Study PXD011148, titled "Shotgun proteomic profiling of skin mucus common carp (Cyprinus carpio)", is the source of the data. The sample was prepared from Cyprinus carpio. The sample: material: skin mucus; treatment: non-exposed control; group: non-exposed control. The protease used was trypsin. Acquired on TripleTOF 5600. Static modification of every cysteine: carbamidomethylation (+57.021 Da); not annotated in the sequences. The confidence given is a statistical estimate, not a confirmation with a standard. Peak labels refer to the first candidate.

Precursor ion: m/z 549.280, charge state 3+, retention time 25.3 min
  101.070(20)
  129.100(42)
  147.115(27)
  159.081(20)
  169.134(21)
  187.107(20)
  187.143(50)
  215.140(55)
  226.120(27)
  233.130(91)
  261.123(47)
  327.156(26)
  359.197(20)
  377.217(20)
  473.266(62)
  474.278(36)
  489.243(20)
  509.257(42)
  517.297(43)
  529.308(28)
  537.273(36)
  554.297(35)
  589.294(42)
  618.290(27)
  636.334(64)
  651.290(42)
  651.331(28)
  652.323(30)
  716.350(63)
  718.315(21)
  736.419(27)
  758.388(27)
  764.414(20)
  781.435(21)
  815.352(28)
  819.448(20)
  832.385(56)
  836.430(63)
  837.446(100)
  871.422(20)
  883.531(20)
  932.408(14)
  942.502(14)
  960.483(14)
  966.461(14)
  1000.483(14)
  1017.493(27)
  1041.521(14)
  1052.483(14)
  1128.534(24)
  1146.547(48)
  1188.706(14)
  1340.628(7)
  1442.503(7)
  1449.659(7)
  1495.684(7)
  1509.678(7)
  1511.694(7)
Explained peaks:
589.294,y_5
832.385,y_7 +NE
960.483,y_8 +K
1017.493,y_9 +G
509.257,y_9^2
1146.547,y_10 +E
716.350,y_12^2 +VW
215.140,b_2 +TI
815.352,y_7-17
1000.483,y_9-17
1128.534,y_10-18
187.143,a_2
Putative peptide: TIVWEGKNEEEVGR, high, 90%
Chemical formula: C71H112N20O25; Theoretical neutral mass: 1644.8107 Da; Matched intensity: 26%; Bonds covered: 6 of 13; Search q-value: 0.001; Precursor neutral mass: 1644.818 Da; Residues the ladder does not order: T1-I2, V3-W4, N8-E9, E10-R14